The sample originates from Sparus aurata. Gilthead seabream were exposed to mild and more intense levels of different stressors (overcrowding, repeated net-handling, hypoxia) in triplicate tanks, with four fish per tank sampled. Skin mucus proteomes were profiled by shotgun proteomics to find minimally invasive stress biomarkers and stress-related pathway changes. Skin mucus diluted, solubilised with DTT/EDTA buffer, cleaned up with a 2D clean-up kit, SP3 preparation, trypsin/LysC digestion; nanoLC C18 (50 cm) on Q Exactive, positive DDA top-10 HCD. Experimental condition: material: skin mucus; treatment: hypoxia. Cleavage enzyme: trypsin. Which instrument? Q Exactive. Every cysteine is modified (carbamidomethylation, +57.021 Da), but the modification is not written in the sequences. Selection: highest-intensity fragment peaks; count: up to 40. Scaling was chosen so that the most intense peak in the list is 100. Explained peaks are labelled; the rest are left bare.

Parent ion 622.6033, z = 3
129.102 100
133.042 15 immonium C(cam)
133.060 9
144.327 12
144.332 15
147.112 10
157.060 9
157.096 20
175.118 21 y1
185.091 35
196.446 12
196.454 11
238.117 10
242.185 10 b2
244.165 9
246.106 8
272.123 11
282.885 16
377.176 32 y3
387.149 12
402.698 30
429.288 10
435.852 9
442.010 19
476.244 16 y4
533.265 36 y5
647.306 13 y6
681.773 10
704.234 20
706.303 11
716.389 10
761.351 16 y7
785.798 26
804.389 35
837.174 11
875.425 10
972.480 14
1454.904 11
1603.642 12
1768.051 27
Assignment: LKPSSDDSDCNNGVSDR [0.90]
Mods: only the fixed ones
Molecular formula: C71H116N24O33S
Calculated mass: 1864.7857 Da
Error: +1.3 ppm
Share of listed intensity explained: 22%
From protein: Zinc finger protein 346 (ZNF346, A0A671XG34)
Residues: 91-107
Species: Sparus aurata